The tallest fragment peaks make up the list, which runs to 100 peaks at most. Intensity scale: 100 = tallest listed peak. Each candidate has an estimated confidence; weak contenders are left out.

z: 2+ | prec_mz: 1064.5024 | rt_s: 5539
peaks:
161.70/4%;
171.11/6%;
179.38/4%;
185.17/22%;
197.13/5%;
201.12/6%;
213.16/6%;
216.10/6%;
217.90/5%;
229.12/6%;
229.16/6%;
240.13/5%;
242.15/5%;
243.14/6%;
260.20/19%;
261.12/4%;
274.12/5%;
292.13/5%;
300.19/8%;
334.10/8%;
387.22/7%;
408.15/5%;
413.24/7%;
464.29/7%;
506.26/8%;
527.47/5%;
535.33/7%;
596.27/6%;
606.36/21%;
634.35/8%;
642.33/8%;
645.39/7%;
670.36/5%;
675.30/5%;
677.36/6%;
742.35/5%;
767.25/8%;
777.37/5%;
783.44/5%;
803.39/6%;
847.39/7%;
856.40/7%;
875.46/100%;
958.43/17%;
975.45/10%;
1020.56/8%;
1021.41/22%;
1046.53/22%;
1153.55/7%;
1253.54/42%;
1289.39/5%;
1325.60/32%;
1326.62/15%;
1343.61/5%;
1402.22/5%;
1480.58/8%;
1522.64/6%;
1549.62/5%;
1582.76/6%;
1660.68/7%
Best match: LVSMDEKGDYDPGDAAGFIK
Estimated confidence: very strong
Modifications: none
Calculated mass: 2126.9830 Da
Precursor error: +3.4 ppm
Bond coverage: 11 of 19
Taxon: Nematostella vectensis
Neutral mass: 2126.990 Da
Residues whose order the peaks leave open: L1-V2, M4-D5, G8-D9, Y10-D11, P12-D14, G17-F18, I19-K20
Peak labels: 260.20 -> y2, 464.29 -> y4, 535.33 -> y5, 606.36 -> y6, 875.46 -> y9, 1153.55 -> y11, 1325.60 -> y13, 1582.76 -> y15, 958.43 -> y18++, 213.16 -> b2, 300.19 -> b3, 675.30 -> b6, 803.39 -> b7, 975.45 -> b9, 1253.54 -> b11, 1522.64 -> b14, 185.17 -> a2, 334.10 -> int SMD

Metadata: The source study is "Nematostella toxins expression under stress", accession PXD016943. The sample derives from Nematostella vectensis. The sample: material: whole polyps (3 females pooled); strain: North Carolina population; treatment: control (20 °C, normal conditions). The digesting enzyme was trypsin. Fragmentation by HCD; spectra measured on Q Exactive.